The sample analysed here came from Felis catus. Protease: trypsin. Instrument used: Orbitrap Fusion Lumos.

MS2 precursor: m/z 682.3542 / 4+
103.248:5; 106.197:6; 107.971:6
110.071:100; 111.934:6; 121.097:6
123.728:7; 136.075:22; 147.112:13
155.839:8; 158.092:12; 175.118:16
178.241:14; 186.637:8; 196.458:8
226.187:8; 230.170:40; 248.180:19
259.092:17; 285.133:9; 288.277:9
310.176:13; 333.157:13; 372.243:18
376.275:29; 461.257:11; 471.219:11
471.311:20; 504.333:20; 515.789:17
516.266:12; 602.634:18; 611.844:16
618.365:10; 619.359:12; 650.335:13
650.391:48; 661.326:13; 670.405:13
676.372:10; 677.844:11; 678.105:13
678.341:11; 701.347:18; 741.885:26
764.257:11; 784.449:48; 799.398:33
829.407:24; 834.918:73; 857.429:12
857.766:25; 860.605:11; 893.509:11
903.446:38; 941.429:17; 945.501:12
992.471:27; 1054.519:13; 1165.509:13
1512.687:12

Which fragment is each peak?
- y1 +K(tmt), 376.275
- y2 +Q, 504.333
- y3 +D, 619.359
- y6 2+ +MK(tmt)D, 611.844
- y7 2+ +E, 676.372
- y8 2+ +M, 741.885
- y9 2+ +D, 799.398
- y10 2+ +A, 834.918
- y11 2+ +H, 903.446
- y11 3+, 602.634
- b2 +(tmt)-AA, 372.243
- b3 +V, 471.311
- b6 +AAG, 670.405
- b7 +N, 784.449
- b8 2+ +H, 461.257
- b16 2+, 1054.519
- precursor-H2O 4+, 677.844
- Imm-H, 110.071
- tag ion, 230.170

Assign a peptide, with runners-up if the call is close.
(tmt)-AAVAAGNHHADMEMK(tmt)DDQK(tmt) [confident]

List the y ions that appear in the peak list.
y1, y2, y3, y6, y7, y8, y9, y10 and y11.

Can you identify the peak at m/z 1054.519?
m/z 1054.519 represents b16 2+, namely the first 16 residues (AAVAAGNHHADMEMKD), charge 2+.

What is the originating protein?
peptidylprolyl isomerase (FKBP4, A0ABI7Z705), residues 427 to 445.

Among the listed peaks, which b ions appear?
b2, b3, b6, b7, b8 and b16.